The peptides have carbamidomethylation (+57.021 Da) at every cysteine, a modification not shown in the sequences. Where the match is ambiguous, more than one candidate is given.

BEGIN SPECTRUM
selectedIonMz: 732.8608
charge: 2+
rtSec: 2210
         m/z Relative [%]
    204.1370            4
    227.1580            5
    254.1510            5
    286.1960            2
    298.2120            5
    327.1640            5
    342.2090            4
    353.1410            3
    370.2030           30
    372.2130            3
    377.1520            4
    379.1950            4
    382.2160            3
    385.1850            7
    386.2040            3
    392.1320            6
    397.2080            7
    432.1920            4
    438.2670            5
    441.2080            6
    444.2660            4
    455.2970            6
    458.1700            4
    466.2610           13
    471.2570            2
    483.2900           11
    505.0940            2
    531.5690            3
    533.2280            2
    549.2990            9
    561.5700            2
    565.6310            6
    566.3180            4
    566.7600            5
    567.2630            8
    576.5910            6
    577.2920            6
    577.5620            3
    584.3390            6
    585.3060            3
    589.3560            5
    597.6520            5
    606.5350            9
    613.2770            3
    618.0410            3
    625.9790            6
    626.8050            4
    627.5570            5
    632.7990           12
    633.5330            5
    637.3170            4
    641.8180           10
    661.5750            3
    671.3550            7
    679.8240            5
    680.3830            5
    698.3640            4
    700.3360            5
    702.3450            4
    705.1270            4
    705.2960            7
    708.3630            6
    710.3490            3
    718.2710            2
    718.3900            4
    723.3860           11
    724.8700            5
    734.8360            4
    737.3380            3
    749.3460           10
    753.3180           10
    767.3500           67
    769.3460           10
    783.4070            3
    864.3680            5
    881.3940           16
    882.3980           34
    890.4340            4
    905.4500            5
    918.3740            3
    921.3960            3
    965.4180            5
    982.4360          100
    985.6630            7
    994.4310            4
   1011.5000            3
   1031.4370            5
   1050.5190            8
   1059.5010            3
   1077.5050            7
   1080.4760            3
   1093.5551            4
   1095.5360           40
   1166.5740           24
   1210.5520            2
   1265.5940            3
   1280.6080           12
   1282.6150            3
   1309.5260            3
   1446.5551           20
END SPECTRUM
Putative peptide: ALNAITNPGTN(+0.98)SYK (confidence 0.98)
Calculated monoisotopic mass: 1463.7256 Da
Mass error: -12.7 ppm
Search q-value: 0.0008
Order not fixed by the main ion series: A1-L2, P8-G9, T10-N11, S12-K14
What each peak is:
  370.2030 b4
  379.1950 y3-H2O
  397.2080 y3
  432.1920 y8-H2O²⁺
  441.2080 y8²⁺
  455.2970 a5
  466.2610 b5-NH3
  483.2900 b5
  584.3390 b6
  613.2770 y5
  680.3830 b7-H2O
  749.3460 y7-H2O
  767.3500 y7
  864.3680 y8-NH3
  881.3940 y8
  965.4180 y9-NH3
  982.4360 y9
  1050.5190 b11-H2O
  1077.5050 y10-H2O
  1095.5360 y10
  1166.5740 y11
  1280.6080 y12

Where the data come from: The digesting enzyme was trypsin. Mass spectrometer: timsTOF Pro.